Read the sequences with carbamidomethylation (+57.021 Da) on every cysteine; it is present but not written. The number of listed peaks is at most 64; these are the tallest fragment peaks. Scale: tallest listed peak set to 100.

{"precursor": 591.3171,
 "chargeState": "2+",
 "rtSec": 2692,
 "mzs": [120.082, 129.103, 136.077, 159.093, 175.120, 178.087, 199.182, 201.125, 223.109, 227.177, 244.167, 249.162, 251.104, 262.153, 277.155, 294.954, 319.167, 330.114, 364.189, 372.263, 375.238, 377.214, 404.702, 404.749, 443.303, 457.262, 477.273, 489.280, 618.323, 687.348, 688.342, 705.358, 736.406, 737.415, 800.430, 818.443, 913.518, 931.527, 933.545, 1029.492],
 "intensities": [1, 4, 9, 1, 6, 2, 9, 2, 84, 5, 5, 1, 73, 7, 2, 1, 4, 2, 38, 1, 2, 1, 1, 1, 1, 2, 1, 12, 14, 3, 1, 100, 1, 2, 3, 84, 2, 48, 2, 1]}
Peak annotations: 175.12 = y1, 262.15 = y2, 375.24 = y3, 489.28 = y4, 618.32 = y5, 705.36 = y6, 818.44 = y7, 931.53 = y8, 251.10 = b2, 364.19 = b3, 477.27 = b4, 687.35 = y6-H2O, 800.43 = y7-H2O, 913.52 = y8-H2O, 457.26 = y8-H2O++, 223.11 = a2, 199.18 = int LL-CO, 201.13 = int LS, 227.18 = int LL, 249.16 = int YL-CO, 277.16 = int YL, 136.08 = immonium Y
Top candidate: SYLLSENLSR [99%]
Modified residues: none | Elemental formula: C51H84N14O18 | Calculated mass: 1180.6088 Da | Share of listed intensity explained: 94% | Observed mass: 1180.620 Da

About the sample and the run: Source organism: Homo sapiens. Peptide fragmentation: HCD.